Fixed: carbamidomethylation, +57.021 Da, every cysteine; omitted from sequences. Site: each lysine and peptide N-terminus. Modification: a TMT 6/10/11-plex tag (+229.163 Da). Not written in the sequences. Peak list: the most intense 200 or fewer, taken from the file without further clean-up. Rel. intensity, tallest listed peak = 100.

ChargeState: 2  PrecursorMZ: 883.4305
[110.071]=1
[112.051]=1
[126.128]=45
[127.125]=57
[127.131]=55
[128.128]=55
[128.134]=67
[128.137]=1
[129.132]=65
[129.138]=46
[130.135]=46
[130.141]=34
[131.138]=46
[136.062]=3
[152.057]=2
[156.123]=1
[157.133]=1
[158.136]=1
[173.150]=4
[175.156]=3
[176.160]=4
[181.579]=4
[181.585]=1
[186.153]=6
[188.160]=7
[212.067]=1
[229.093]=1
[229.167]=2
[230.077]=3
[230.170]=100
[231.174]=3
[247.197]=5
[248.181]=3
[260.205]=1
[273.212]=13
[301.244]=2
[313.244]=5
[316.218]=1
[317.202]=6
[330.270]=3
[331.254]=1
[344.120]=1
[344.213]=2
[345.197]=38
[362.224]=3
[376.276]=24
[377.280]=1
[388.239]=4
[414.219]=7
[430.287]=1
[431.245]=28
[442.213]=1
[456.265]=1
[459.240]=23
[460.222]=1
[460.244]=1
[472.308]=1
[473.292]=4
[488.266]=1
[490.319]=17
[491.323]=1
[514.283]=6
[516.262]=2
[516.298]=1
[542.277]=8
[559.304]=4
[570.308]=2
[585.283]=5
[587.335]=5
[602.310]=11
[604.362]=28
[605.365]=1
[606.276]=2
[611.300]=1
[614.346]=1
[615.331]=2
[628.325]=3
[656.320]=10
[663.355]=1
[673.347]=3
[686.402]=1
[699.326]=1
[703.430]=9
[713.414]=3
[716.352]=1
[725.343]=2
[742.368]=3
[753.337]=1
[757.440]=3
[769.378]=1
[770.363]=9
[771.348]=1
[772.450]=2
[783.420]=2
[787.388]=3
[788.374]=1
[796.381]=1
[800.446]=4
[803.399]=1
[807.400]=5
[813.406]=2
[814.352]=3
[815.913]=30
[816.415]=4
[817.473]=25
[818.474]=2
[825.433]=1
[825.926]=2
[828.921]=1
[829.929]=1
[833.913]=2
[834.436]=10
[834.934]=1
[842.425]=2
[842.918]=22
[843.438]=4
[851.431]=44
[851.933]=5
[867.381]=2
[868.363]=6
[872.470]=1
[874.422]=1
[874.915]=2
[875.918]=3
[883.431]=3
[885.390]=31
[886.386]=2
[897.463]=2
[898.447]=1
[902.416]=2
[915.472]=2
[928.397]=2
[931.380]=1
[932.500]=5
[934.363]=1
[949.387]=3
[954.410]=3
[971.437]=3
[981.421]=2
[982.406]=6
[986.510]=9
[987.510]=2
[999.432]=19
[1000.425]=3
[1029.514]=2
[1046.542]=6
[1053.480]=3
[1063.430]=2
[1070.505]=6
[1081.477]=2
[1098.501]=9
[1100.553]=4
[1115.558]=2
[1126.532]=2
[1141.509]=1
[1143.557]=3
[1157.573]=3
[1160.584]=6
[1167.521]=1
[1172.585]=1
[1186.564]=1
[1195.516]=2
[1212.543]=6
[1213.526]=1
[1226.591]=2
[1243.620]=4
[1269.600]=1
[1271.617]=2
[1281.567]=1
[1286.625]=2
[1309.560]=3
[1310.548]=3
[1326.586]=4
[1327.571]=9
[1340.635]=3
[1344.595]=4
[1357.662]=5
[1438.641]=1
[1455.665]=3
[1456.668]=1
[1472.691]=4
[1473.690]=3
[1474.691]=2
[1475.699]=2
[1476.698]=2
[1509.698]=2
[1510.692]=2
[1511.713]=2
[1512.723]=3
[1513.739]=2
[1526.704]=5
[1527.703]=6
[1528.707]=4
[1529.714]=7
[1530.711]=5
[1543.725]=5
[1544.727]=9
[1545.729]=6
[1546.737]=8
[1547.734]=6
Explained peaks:
376.276	y1 +K
490.319	y2 +N
604.362	y3 +N
703.430	y4 +V
817.473	y5 +N
932.500	y6 +D
1046.542	y7 +N
1160.584	y8 +N
345.197	b1 +D
459.240	b2 +N
606.276	b3 +M[+15.9949]
949.387	b6 +NND
1063.430	b7 +N
472.308	y2-H2O
473.292	y2-NH3
587.335	y3-NH3
686.402	y4-NH3
800.446	y5-NH3
915.472	y6-NH3
1029.514	y7-NH3
1143.557	y8-NH3
1243.620	y9-CH4SO
1357.662	y10-CH4SO
442.213	b2-NH3
542.277	b3-CH4SO
656.320	b4-CH4SO
770.363	b5-CH4SO
885.390	b6-CH4SO
931.380	b6-H2O
999.432	b7-CH4SO
1098.501	b8-CH4SO
1212.543	b9-CH4SO
1326.586	b10-CH4SO
317.202	a1
431.245	a2
851.431	precursor-CH4SO^2
874.422	precursor-H2O^2
874.915	precursor-NH3^2
883.431	precursor^2
344.120	internal NND
230.170	whole tag
126.128	reporter ion
127.125	reporter ion
127.131	reporter ion
128.128	reporter ion
128.134	reporter ion
128.137	reporter ion
129.132	reporter ion
129.138	reporter ion
130.135	reporter ion
130.141	reporter ion
131.138	reporter ion
231.174	whole tag M+1
377.280	y1 M+1
460.244	b2 M+1
491.323	y2 M+1
605.365	y3 M+1
818.474	y5 M+1
851.933	precursor-CH4SO^2 M+1
886.386	b6-CH4SO M+1
Proposed sequence: DNM[+15.9949]NNDNVNNK
Assignment confidence: 99%
Runners-up: none found
Formula: C64[13C]8H118N20[15N]2O27S; Theoretical neutral mass: 1764.8467 Da; Bonds covered: 10 of 10; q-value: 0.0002; From protein: peptidylprolyl isomerase (PF3D7_0812500, Q8IAW1); Position in protein: 266-276; Precursor neutral mass: 1764.846 Da; Stretches of unproven order: none

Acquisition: The sample originates from Plasmodium falciparum 3D7. Sample details: strain: 3D7 DiCre PP7-HA:loxP; material: schizonts (saponin-lysed parasite pellet); medium: RPMI 1640 with Albumax II in human erythrocytes; extract: SMOAC phosphopeptide enrichment, basic reversed-phase fractionation; tmt channels: vehicle (DMSO) vs rapamycin-induced PP7 disruption, 5 each; fraction: fraction 4. Enzyme: trypsin. Instrument: Orbitrap Eclipse, HCD.